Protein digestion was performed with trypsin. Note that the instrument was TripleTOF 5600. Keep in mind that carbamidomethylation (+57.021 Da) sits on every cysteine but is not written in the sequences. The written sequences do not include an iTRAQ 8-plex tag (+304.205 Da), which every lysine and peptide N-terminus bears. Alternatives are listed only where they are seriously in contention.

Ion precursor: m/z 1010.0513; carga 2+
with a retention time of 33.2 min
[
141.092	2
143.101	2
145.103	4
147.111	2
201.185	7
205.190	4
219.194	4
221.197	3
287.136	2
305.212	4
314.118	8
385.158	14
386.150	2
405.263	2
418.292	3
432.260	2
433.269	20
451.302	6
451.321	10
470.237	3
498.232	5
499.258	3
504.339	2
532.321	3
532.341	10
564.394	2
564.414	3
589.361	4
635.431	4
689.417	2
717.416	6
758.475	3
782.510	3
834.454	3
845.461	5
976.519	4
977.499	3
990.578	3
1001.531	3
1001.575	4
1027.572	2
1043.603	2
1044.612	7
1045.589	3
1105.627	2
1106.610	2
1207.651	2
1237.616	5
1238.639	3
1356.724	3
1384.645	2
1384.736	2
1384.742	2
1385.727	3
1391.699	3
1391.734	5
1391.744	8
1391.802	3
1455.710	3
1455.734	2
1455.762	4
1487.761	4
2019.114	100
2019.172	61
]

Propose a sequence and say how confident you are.
QVGQQMFNFAIK 99%

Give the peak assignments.
305.212 cleaved tag, 405.263 a1, 433.269 b1, 451.321 y1, 504.339 a2, 532.341 b2, 564.394 y2, 589.361 b3, 635.431 y3, 689.417 a4, 717.416 b4, 782.510 y4, 845.461 b5, 976.519 b6, 1001.575 prec-NH3²⁺, 1043.603 y6, 1237.616 b8, 1238.639 b8 isotope, 1384.736 b9, 1385.727 b9 isotope, 1455.734 b10, 1487.761 y10, 2019.114 prec